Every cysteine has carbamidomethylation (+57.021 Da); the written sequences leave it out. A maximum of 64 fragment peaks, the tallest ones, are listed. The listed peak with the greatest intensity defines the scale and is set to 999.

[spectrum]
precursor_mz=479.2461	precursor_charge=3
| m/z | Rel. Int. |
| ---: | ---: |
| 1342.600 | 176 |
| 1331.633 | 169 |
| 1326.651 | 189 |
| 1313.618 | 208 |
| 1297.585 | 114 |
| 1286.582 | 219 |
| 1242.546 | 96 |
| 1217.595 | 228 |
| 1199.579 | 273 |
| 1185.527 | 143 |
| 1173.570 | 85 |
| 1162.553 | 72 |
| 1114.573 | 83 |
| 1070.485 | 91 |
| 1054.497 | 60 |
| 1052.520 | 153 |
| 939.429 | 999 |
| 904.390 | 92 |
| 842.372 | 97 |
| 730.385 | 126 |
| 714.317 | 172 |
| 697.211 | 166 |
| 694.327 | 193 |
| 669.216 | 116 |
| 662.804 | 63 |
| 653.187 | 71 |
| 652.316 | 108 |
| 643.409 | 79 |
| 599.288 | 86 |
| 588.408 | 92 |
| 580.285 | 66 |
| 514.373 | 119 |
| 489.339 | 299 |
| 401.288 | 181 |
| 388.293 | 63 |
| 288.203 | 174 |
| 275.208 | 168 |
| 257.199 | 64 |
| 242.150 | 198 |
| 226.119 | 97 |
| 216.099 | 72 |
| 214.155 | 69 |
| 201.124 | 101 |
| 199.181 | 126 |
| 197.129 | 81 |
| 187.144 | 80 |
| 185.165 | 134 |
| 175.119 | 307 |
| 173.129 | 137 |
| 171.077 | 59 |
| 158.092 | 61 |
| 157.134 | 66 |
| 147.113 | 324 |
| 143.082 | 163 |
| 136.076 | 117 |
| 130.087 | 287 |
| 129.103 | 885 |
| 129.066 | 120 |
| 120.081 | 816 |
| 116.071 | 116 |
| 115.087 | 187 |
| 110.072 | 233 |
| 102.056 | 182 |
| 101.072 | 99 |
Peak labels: 175.119: y1, 599.288: y5, 714.317: y6, 842.372: y7, 939.429: y8, 1052.520: y9, 143.082: b2, 158.092: y1-NH3, 1162.553: y10-H2O, 1114.573: b11-H2O, 115.087: a2, 101.072: immonium Q, 102.056: immonium E, 110.072: immonium H
Rank 1: AALQLPQDASHER (0.99)
Modified residues: none
Mass error: -3.5 ppm
Cleavages seen: 7 of 12
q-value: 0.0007
Species: Trypanosoma brucei
Measured neutral mass: 1434.716 Da
Residues whose order the peaks leave open: L3-Q4, A9-E12

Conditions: Source organism: Trypanosoma brucei. Sample conditions: material: cells; time: bloodstream form. Protease used: trypsin. MS used: Q Exactive. Processing: isotope clusters collapsed and converted to charge 1; other peaks left as measured.